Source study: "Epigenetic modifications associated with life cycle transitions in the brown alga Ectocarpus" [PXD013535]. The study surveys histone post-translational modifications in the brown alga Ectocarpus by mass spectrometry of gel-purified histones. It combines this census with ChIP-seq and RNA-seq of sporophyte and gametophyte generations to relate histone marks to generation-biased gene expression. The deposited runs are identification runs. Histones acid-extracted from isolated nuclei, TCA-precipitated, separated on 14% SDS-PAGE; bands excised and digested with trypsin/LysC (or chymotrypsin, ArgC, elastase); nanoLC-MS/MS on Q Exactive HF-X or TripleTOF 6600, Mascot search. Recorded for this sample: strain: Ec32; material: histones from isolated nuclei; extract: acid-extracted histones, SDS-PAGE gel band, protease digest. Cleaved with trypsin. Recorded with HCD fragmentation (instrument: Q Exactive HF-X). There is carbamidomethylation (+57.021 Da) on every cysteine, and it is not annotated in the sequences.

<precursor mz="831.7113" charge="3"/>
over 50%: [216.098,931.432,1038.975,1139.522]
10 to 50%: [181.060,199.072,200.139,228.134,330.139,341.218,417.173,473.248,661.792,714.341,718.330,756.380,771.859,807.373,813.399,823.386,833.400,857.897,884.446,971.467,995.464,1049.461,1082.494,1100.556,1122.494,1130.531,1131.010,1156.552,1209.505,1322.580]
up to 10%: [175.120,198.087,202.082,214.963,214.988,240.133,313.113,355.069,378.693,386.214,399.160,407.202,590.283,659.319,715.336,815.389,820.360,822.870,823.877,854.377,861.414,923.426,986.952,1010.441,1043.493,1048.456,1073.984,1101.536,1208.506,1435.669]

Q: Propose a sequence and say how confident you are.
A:
* SQNSSQFTADRDGGASAGPWSGPGR: secure

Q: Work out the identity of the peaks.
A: y1 = 175.120, b2-H2O = 198.087, b2-NH3 = 199.072, internal NS = 202.082, b2 = 216.098, b3-NH3 = 313.113, b3 = 330.139, y7++ = 378.693, y4 = 386.214, b4-H2O = 399.160, y8++ = 407.202, b4 = 417.173, y5 = 473.248, y6 = 659.319, y15++ = 714.341, y7 = 756.380, y16++ = 771.859, y17++ = 807.373, y8 = 813.399, y18++ = 857.897, y9 = 884.446, y19++ = 931.432, y10 = 971.467, y20-NH3++ = 986.952, y20++ = 995.464, y21++ = 1038.975, y22++ = 1082.494, b23-H2O++ = 1122.494, y23-NH3++ = 1131.010, y23++ = 1139.522, y13 = 1156.552